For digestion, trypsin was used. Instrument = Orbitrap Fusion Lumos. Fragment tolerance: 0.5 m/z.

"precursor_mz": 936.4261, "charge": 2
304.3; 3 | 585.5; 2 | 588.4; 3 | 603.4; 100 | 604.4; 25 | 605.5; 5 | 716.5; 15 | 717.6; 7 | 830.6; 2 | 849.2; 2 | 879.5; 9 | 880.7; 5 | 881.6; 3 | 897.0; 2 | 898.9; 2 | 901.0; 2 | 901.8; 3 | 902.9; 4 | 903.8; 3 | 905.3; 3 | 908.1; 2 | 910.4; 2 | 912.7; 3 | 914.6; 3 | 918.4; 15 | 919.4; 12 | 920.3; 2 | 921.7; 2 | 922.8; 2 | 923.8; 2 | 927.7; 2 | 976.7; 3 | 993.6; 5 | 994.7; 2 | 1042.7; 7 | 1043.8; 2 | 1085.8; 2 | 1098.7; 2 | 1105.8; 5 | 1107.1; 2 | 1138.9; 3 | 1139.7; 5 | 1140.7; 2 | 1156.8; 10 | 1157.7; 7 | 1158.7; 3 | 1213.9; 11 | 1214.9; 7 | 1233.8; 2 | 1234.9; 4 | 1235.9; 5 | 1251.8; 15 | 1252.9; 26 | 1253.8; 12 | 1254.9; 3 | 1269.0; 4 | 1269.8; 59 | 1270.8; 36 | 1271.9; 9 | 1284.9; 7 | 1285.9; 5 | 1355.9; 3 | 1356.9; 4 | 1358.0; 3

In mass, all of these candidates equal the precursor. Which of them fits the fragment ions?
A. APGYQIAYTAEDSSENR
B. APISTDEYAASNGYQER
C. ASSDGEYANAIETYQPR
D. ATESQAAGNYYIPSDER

D

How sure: confident, 99%
Marked peaks: y2 (304.3) | y5-H2O (585.5) | b6 (588.4) | y5 (603.4) | y5 isotope (604.4) | y6 or b8 (716.5) | b9 (830.6) | y7 (879.5) | y7 isotope (880.7) | parent-H2O++ (927.7) | b10-NH3 (976.7) | b10 (993.6) | b10 isotope (994.7) | y8 (1042.7) | y8 isotope (1043.8) | y9 or b11 (1156.8) | y10 (1213.9) | y10 isotope (1214.9) | b12-H2O (1251.8) | b12-NH3 (1252.9) | b12-NH3 isotope (1253.8) | b12 (1269.8) | b12 isotope (1270.8) | y11 (1284.9) | y11 isotope (1285.9) | y12 (1355.9)